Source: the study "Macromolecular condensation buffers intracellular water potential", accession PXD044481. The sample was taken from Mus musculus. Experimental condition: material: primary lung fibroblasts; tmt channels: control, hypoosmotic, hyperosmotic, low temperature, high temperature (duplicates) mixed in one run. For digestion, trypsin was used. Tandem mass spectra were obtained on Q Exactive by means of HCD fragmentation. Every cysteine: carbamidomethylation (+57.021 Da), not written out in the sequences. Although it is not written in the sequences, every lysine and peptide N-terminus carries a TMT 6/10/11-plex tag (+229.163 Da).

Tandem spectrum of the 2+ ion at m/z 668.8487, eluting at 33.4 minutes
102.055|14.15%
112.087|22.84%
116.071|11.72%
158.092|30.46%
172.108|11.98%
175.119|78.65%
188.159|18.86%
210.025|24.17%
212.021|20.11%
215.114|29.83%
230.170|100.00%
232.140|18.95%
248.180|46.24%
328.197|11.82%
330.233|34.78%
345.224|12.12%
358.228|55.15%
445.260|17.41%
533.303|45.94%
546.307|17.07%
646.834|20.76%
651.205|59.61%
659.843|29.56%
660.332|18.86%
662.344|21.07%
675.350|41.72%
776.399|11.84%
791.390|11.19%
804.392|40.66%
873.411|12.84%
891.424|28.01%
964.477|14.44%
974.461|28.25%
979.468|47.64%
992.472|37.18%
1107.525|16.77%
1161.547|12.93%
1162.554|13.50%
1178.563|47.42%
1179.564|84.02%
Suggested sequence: QSTEESTIGR
Est. probability: 0.99
Mods: only the fixed ones | Chemical formula: C51[13C]4H94N15[15N]O22 | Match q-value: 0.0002 | Source protein: Zinc transporter ZIP10 (Slc39a10, Q6P5F6) | Protein's organism: Mus musculus | Residues whose order the peaks leave open: none
Ion assignments:
* 102.055 = E immonium
* 112.087 = R-NH3 immonium
* 158.092 = y1-NH3
* 175.119 = y1
* 215.114 = y2-NH3
* 230.170 = intact tag
* 232.140 = y2
* 328.197 = y3-NH3
* 330.233 = a1
* 345.224 = y3
* 358.228 = b1
* 445.260 = b2
* 533.303 = y5
* 546.307 = b3
* 659.843 = precursor-H2O++
* 660.332 = precursor-NH3++
* 662.344 = y6
* 675.350 = b4
* 776.399 = a5
* 791.390 = y7
* 804.392 = b5
* 873.411 = b6-H2O
* 891.424 = b6
* 964.477 = a7
* 974.461 = b7-H2O
* 979.468 = y9
* 992.472 = b7